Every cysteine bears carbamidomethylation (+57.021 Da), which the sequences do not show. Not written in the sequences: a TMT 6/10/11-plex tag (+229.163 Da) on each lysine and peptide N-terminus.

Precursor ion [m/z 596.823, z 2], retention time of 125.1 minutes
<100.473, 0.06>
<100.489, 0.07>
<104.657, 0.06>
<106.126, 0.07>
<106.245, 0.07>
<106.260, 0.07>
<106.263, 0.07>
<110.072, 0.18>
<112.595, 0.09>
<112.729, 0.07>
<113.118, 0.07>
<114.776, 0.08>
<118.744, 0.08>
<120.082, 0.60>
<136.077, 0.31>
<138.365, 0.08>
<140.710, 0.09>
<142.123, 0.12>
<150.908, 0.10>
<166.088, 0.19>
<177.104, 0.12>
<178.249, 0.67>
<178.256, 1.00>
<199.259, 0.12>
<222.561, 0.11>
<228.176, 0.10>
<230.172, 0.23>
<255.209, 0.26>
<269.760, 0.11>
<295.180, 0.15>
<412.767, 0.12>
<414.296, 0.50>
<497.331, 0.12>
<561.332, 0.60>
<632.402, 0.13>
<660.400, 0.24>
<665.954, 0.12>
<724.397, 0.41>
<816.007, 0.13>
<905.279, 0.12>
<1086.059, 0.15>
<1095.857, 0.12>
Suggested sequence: LAM[+15.9949]YVFGF (0.95)
Elemental formula: C56[13C]4H86N9[15N]O13S; Calculated monoisotopic mass: 1191.6201 Da; Cleavages seen: 4 of 7; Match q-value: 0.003; From protein: Uncharacterized protein (Dhaf_3031, B8FZZ3); Protein positions: 186-193; Measured neutral mass: 1191.631 Da; Termini: one end was not made by the enzyme; Residues whose order the peaks leave open: L1-A2, V5-G7
Interpreted peaks: 120.082 imm. F | 136.077 imm. Y | 166.088 y1+ | 230.172 tag ion | 414.296 b2+ | 497.331 b3-CH4SO+ | 561.332 b3+ | 724.397 b4+

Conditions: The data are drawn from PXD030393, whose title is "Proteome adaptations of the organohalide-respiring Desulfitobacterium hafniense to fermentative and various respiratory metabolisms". Species: Desulfitobacterium hafniense DCB-2. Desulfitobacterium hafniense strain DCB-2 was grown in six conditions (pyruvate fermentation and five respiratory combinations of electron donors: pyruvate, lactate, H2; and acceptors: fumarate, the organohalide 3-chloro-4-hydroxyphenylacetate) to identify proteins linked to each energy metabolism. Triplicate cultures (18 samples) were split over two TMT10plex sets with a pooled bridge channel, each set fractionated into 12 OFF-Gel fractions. Recorded for this sample: strain: DCB-2; material: cells; extract: OFF-Gel peptide fraction; fraction: 05. Enzyme used for proteolysis: trypsin. MS instrument: Orbitrap Fusion Lumos | fragmentation: HCD.